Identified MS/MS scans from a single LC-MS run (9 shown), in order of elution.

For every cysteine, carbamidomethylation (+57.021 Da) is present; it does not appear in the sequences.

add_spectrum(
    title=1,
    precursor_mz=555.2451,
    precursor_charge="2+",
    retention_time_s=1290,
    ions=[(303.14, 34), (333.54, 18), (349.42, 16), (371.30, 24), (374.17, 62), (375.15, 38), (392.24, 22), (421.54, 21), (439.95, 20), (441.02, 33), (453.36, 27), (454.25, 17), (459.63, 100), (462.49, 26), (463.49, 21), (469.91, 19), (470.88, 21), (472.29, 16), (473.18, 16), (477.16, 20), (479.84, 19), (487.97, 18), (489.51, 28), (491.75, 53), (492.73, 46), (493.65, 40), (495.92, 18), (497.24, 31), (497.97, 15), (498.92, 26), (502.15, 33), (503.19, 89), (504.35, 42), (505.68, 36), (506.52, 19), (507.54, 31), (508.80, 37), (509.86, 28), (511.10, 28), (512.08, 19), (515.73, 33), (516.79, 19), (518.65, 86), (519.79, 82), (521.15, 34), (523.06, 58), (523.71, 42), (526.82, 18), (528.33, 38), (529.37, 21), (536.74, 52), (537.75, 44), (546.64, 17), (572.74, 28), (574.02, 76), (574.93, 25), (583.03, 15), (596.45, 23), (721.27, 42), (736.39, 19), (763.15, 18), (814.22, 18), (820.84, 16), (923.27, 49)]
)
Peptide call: VSSDM[Oxidation]AEAAGR
Estimated probability: 0.99
Protein: Methyl-accepting chemotaxis transducer (PP_0584, Q88QB0)
Interpreted peaks: 303.14 (y3) | 374.17 (y4) | 503.19 (y5) | 721.27 (y7) | 923.27 (y9) | 505.68 (y10++)

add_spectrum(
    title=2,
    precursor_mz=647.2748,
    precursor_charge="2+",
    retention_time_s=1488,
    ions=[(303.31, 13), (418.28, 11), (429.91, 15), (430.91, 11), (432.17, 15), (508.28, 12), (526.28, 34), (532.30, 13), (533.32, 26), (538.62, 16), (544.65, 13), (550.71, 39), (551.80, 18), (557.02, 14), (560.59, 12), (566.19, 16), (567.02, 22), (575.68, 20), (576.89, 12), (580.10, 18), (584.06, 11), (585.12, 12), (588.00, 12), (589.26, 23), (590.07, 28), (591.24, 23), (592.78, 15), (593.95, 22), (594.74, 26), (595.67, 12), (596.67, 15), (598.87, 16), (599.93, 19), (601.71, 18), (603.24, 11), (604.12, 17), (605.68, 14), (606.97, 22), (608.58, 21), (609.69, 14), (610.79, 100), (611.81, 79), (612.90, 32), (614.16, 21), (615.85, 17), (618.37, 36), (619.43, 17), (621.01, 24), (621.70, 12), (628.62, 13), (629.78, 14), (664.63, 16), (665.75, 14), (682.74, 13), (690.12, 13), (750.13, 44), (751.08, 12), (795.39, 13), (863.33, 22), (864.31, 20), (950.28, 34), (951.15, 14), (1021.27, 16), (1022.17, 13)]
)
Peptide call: SGQASLCGDDQR
Estimated probability: 0.99
Protein: Translocation and assembly module TamB C-terminal domain-containing protein (PP_2893, Q88IV6)
Interpreted peaks: 418.28 (y3) | 533.32 (y4) | 590.07 (y5) | 750.13 (y6) | 863.33 (y7) | 950.28 (y8) | 1021.27 (y9) | 526.28 (b6-H2O) | 751.08 (y6 isotope) | 951.15 (y8 isotope) | 1022.17 (y9 isotope)

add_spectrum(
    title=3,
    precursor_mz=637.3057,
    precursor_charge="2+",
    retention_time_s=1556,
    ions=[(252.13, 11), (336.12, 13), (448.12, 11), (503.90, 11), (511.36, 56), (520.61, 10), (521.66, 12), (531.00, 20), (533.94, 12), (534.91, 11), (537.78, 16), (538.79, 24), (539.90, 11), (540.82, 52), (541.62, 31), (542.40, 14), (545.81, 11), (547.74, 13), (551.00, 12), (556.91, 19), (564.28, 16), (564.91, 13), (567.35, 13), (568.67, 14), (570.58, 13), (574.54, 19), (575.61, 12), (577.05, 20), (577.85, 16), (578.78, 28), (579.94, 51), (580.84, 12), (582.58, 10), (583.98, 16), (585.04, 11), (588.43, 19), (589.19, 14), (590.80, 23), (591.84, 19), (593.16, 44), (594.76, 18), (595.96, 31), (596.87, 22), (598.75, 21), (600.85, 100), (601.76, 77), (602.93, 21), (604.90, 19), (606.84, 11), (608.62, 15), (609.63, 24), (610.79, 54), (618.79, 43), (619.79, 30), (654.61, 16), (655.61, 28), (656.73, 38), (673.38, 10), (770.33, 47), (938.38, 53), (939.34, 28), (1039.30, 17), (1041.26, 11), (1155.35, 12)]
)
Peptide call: SM[Oxidation]TPAPAEASAPK
Estimated probability: 0.85
Protein: Alpha-2-macroglobulin (yfhM, Q88QC4)
Interpreted peaks: 673.38 (y7) | 770.33 (y8) | 938.38 (y10) | 1039.30 (y11) | 336.12 (b3) | 939.34 (y10 isotope)

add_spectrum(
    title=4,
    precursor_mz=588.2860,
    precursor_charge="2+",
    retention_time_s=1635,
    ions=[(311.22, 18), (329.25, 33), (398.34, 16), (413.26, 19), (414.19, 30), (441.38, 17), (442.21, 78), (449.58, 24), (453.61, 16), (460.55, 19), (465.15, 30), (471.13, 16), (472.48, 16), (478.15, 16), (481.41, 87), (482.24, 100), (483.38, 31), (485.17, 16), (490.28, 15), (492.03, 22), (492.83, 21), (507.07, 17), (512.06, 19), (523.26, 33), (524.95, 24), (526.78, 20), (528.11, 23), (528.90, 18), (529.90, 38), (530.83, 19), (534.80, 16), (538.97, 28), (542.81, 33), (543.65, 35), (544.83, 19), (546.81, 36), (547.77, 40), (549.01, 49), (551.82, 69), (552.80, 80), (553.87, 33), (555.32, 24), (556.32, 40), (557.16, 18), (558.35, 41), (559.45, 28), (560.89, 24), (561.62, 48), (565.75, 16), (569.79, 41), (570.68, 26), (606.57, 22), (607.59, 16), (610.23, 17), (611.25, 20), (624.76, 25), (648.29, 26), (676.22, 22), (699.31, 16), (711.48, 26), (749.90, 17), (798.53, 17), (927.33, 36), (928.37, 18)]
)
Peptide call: TM[Oxidation]ESTQPPIR
Estimated probability: 0.90
Protein: Phenylalanine--tRNA ligase alpha subunit (pheS, Q88K23)
Interpreted peaks: 482.24 (y4) | 610.23 (y5) | 711.48 (y6) | 798.53 (y7) | 927.33 (y8) | 465.15 (b4) | 676.22 (b6-H2O) | 483.38 (y4 isotope) | 928.37 (y8 isotope)

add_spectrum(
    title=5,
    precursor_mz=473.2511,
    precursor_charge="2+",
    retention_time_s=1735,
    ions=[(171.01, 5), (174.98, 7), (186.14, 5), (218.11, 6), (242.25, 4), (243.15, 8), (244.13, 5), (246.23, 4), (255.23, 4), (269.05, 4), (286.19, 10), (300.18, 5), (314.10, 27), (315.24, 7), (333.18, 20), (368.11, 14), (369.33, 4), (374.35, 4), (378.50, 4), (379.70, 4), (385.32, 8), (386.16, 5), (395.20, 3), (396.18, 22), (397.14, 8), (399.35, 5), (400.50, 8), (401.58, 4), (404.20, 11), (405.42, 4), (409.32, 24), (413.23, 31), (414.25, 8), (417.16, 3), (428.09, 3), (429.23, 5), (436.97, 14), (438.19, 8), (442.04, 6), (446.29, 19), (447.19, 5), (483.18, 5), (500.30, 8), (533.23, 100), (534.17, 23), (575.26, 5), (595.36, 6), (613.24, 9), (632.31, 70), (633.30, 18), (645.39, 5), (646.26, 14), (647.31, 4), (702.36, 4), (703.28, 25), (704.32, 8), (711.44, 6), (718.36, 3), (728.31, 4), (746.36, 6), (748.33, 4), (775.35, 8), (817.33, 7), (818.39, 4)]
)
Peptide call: GANAVSLDAK
Estimated probability: 0.99
Protein: Transcriptional regulator MraZ (mraZ, Q88N85)
Interpreted peaks: 218.11 (y2) | 333.18 (y3) | 446.29 (y4) | 533.23 (y5) | 632.31 (y6) | 703.28 (y7) | 817.33 (y8) | 409.32 (y8++) | 243.15 (b3) | 314.10 (b4) | 413.23 (b5) | 500.30 (b6) | 613.24 (b7) | 728.31 (b8) | 429.23 (y4-NH3) | 395.20 (b5-H2O) | 396.18 (b5-NH3) | 483.18 (b6-NH3) | 595.36 (b7-H2O) | 286.19 (a4) | 397.14 (b5-NH3 isotope) | 414.25 (b5 isotope) | 447.19 (y4 isotope) | 534.17 (y5 isotope) | 633.30 (y6 isotope) | 704.32 (y7 isotope) | 818.39 (y8 isotope)

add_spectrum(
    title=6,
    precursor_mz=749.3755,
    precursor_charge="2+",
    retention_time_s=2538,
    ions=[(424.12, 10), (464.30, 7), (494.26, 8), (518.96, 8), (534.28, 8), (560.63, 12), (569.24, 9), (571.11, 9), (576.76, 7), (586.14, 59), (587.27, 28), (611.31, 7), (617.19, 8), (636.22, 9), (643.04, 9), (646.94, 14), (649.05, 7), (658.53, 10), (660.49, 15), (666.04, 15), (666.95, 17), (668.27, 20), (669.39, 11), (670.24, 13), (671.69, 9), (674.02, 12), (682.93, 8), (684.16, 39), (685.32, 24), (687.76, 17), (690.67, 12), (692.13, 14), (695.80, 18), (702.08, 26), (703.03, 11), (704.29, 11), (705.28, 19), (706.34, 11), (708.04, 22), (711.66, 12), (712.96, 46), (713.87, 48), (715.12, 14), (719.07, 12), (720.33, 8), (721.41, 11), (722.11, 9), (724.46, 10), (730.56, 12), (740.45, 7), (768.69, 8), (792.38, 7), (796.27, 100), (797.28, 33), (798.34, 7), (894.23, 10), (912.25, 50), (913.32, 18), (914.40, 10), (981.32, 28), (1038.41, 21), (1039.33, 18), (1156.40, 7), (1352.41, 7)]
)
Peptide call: GSDSLGGQPLPEVNK
Estimated probability: 0.90
Protein: Membrane fusion protein (MFP) family protein (PP_0166, Q88RG4)
Interpreted peaks: 586.14 (y5) | 796.27 (y7) | 981.32 (y9) | 1038.41 (y10) | 576.76 (y11++) | 702.08 (b8) | 912.25 (b10) | 684.16 (b8-H2O) | 894.23 (b10-H2O) | 740.45 (p-H2O++) | 587.27 (y5 isotope) | 703.03 (b8 isotope) | 797.28 (y7 isotope) | 913.32 (b10 isotope) | 1039.33 (y10 isotope)

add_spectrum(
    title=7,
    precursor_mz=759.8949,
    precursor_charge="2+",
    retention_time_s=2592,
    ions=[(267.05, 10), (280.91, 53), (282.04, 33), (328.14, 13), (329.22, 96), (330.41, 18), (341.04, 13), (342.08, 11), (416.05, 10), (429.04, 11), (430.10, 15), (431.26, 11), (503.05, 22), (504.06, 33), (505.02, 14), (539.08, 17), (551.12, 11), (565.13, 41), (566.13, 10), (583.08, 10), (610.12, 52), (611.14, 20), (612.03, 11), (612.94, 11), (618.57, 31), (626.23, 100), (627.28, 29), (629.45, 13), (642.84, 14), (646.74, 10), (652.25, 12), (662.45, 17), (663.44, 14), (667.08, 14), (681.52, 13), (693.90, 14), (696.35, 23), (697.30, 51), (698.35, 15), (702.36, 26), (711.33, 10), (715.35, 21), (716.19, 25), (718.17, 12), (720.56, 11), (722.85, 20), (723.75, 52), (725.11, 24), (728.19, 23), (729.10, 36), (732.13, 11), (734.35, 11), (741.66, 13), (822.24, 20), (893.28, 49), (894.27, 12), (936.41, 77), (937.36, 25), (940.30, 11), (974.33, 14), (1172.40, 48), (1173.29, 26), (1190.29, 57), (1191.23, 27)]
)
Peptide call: [Gln->pyro-Glu]-QATPTTPAAAPTVPGR
Estimated probability: 0.90
Protein: Tim44-like domain-containing protein (PP_5353, Q88C30)
Interpreted peaks: 329.22 (y3) | 626.23 (y6) | 697.30 (y7) | 936.41 (y10) | 618.57 (y13++) | 583.08 (b6) | 822.24 (b9) | 893.28 (b10) | 267.05 (b3-NH3) | 565.13 (b6-H2O) | 652.25 (a7) | 627.28 (y6 isotope) | 698.35 (y7 isotope) | 894.27 (b10 isotope) | 937.36 (y10 isotope)

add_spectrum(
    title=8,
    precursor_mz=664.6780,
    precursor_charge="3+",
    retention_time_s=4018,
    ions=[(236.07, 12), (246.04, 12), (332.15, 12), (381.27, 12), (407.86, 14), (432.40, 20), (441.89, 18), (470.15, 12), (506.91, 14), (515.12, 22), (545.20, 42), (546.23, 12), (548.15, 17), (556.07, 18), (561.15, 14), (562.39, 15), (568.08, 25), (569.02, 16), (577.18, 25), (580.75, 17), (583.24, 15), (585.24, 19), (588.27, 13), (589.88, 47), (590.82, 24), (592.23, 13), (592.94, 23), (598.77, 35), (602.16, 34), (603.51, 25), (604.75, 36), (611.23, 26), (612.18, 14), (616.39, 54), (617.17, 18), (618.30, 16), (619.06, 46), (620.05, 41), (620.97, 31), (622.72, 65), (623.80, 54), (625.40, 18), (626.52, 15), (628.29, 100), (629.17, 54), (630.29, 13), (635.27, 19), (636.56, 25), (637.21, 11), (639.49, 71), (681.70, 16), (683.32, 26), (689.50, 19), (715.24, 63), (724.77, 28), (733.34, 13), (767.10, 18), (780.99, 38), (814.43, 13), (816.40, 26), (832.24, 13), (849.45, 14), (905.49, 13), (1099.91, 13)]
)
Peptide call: AALDWHDAGLQVVAIADAR
Estimated probability: 0.90
Protein: Sarcosine oxidase subunit alpha (soxA, Q88R09)
Interpreted peaks: 246.04 (y2) | 545.20 (y5) | 616.39 (y6) | 715.24 (y7) | 814.43 (y8) | 407.86 (y8++) | 592.23 (y12++) | 589.88 (b11++) | 639.49 (b12++) | 724.77 (b14++) | 780.99 (b15++) | 816.40 (b16++) | 546.23 (y5 isotope)

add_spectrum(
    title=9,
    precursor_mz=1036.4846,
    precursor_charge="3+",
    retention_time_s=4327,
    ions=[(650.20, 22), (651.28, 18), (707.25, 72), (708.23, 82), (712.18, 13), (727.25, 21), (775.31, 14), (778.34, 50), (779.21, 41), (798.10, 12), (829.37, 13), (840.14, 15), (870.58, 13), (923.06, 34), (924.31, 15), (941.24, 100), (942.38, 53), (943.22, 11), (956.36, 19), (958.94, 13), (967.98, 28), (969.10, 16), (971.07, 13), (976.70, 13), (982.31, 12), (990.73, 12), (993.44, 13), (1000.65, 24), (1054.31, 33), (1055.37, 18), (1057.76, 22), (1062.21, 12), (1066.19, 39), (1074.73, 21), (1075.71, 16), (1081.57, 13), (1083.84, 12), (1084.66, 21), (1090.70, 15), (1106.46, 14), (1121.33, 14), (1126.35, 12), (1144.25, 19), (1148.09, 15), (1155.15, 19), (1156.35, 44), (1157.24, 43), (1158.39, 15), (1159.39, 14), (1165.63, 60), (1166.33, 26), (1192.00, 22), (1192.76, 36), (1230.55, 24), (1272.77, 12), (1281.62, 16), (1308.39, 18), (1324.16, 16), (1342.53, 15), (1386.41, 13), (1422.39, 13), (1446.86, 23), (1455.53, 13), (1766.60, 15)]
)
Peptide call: TPESVDLSVTHELDDQWTLYAGSTWTR
Estimated probability: 0.90
Protein: Long-chain fatty acid transporter (PP_1689, Q88M85)
Interpreted peaks: 650.20 (y5) | 707.25 (y6) | 778.34 (y7) | 941.24 (y8) | 1054.31 (y9) | 1090.70 (y18++) | 1455.53 (y25++) | 829.37 (b8) | 1166.33 (b11) | 1766.60 (b16) | 976.70 (b17++) | 1083.84 (b19++) | 1165.63 (b20++) | 924.31 (y8-NH3) | 967.98 (b17-H2O++) | 1156.35 (b20-H2O++) | 1192.00 (b21-H2O++) | 942.38 (y8 isotope) | 1055.37 (y9 isotope)

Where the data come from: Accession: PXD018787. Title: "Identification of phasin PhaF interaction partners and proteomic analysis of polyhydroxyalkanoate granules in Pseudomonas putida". The sample was taken from Pseudomonas putida KT2440. The study identifies proteins interacting with the PHA granule phasin PhaF in Pseudomonas putida KT2440 by His6-PhaF pull-down compared with no-bait controls on Ni-Sepharose. Separately, the PHA granule-associated proteome was determined using granules isolated by glycerol or sucrose gradient methods from cells grown under nitrogen-limited, PHA-accumulating conditions. The sample: strain: KT2440; material: PHA granules; medium: M63 nitrogen-limited minimal medium with 15 mM sodium octanoate; time: 24 hours; extract: glycerol gradient granule isolation. The protease used was trypsin. Mass spectrometer LTQ Orbitrap Velos, fragmentation CID. MS2 resolution: low (0.5 m/z tolerance).